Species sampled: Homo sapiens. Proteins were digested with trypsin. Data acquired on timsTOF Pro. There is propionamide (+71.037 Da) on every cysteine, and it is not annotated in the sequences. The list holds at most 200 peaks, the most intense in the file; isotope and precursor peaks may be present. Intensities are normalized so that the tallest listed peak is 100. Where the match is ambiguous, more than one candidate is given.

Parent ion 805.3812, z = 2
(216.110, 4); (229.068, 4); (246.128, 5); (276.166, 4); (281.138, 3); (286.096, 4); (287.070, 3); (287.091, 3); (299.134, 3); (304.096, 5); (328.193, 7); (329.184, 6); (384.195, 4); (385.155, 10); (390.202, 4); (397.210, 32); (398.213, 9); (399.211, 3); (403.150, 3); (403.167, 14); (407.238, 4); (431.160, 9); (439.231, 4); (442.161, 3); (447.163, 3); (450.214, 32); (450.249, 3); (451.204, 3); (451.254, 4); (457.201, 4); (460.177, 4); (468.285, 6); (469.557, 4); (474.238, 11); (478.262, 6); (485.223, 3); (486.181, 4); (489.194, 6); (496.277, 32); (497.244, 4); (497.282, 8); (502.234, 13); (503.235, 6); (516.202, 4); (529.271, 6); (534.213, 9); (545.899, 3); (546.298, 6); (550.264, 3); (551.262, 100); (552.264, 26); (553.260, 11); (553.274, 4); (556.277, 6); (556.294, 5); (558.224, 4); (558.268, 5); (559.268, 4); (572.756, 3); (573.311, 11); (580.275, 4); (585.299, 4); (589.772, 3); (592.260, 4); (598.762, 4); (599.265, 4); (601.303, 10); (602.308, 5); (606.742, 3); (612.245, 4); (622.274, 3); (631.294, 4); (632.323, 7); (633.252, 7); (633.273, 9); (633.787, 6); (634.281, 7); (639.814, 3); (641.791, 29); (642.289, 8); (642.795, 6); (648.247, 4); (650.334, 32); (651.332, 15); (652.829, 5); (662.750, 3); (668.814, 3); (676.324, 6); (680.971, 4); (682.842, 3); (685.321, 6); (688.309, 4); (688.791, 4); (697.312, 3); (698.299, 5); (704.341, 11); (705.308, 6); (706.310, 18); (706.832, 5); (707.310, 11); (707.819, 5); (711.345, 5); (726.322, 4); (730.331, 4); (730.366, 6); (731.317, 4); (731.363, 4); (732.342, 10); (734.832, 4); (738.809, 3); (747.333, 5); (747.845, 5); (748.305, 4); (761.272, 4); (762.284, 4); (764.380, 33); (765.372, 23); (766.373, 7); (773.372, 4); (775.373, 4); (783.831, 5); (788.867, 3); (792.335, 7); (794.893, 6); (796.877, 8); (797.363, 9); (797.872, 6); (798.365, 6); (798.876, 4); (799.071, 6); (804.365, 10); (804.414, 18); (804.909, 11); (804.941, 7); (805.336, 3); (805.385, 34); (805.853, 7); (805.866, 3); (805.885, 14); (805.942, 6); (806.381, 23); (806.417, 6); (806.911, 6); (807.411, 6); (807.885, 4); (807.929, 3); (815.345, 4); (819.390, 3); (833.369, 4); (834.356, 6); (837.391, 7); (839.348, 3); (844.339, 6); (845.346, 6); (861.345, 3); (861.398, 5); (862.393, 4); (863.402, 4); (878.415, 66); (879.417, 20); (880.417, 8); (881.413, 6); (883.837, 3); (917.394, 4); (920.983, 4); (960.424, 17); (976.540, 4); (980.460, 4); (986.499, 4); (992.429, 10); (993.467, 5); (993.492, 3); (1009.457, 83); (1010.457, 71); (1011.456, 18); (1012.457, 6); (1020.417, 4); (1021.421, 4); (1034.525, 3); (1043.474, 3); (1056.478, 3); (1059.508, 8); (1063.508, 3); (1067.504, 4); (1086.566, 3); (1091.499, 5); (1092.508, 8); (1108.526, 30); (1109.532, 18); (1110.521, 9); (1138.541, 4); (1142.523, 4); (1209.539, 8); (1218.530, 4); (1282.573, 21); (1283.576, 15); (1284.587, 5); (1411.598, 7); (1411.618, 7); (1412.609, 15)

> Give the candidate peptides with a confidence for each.
VVECVMNNVTCTR (prob. 99%)

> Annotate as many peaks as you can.
276.166 → y2
450.214 → y3
551.262 → y4
650.334 → y5
764.380 → y6
878.415 → y7
1009.457 → y8
1108.526 → y9
1282.573 → y10
641.791 → y10++
1411.618 → y11
706.310 → y11++
502.234 → b4
601.303 → b5
732.342 → b6
960.424 → b8
1059.508 → b9
632.323 → y5-H2O
861.398 → y7-NH3
992.429 → y8-NH3
1091.499 → y9-NH3
633.273 → y10-NH3++
697.312 → y11-H2O++
1142.523 → b10-H2O
474.238 → a4
573.311 → a5
805.385 → precursor++
304.096 → internal EC
385.155 → internal VEC-H2O
403.167 → internal VEC
503.235 → b4 M+1
552.264 → y4 M+1
602.308 → b5 M+1
642.289 → y10++ M+1
642.795 → y10++ M+2
651.332 → y5 M+1
805.885 → precursor++ M+1
806.381 → precursor++ M+2
879.417 → y7 M+1
880.417 → y7 M+2
881.413 → y7 M+3
1010.457 → y8 M+1
1011.456 → y8 M+2
1012.457 → y8 M+3
1109.532 → y9 M+1
1283.576 → y10 M+1
1284.587 → y10 M+2

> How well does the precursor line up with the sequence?
Expected m/z 805.3784; deviation +3.5 ppm.

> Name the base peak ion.
That's y4 at m/z 551.262, in other words the last 4 residues (TCTR), charge 1+.

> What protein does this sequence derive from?
Fatty acid-binding protein 5 (FABP5, Q01469), residues 117 to 129.